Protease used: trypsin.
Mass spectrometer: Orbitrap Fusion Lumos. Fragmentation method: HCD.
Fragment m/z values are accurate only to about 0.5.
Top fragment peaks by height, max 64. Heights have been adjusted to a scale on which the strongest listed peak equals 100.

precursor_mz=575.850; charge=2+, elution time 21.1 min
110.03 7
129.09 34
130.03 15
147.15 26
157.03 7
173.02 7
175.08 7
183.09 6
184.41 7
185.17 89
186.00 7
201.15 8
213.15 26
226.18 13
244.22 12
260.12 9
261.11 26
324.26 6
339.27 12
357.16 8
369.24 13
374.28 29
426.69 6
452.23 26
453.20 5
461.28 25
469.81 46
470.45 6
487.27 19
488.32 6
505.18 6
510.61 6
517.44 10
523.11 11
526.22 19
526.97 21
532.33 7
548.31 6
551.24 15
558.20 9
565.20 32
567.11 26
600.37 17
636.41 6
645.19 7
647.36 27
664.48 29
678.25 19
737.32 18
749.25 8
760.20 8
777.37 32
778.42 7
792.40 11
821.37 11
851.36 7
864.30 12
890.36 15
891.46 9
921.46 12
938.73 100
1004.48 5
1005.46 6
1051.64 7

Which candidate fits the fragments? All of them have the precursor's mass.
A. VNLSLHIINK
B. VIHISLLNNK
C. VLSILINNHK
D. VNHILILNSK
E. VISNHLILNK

The answer is VISNHLILNK, option E. A count of matched b and y ions gives 13 for A, 10 for B, 10 for C, 5 for D and 19 for E.

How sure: 99%
Peak annotations:
mz,ion
110.03,imm(H)
129.09,y1-H2O
147.15,y1
185.17,a2
213.15,b2
261.11,y2
357.16,y3-NH3
369.24,y6^2
374.28,y3
469.81,y8^2
487.27,y4
488.32,y4+i
517.44,y9-H2O^2
526.22,y9^2
551.24,b5
567.11,parent-H2O^2
600.37,y5
636.41,a6
647.36,b6-NH3
664.48,b6
737.32,y6
777.37,b7
778.42,b7+i
851.36,y7
890.36,b8
891.46,b8+i
921.46,y8-NH3
938.73,y8
1004.48,b9
1051.64,y9